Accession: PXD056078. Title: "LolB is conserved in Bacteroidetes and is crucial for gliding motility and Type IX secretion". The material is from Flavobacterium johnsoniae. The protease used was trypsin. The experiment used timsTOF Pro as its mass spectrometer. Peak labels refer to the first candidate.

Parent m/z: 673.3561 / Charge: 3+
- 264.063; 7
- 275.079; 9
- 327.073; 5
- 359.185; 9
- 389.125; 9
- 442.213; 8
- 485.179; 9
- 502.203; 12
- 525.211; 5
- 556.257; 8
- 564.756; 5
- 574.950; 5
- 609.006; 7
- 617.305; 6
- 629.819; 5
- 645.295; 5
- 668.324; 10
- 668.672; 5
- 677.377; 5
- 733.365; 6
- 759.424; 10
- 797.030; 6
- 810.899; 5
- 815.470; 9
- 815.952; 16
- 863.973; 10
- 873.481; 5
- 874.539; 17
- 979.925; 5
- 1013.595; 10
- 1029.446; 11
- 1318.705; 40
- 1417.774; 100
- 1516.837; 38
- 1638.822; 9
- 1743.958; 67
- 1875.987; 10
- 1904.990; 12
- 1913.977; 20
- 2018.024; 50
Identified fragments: {"275.079": "b2", "389.125": "b3", "485.179": "b4-NH3", "502.203": "b4", "815.470": "y14(2+)", "863.973": "y15-NH3(2+)", "874.539": "y8", "1318.705": "y11", "1417.774": "y12", "1516.837": "y13", "1743.958": "y15"}
Leading candidate: NC[Carbamidomethyl]NLVVC[Carbamidomethyl]FHPILFSGIK (probable, 90%)
Error: +9.3 ppm
Explained intensity: 54%
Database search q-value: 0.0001
From protein: GTP cyclohydrolase 1 type 2 homolog (SAMN05444388_103217, A0A1M5KUQ2)
Protein positions: 57-73
Organism: Flavobacterium johnsoniae
Measured neutral mass: 2017.046 Da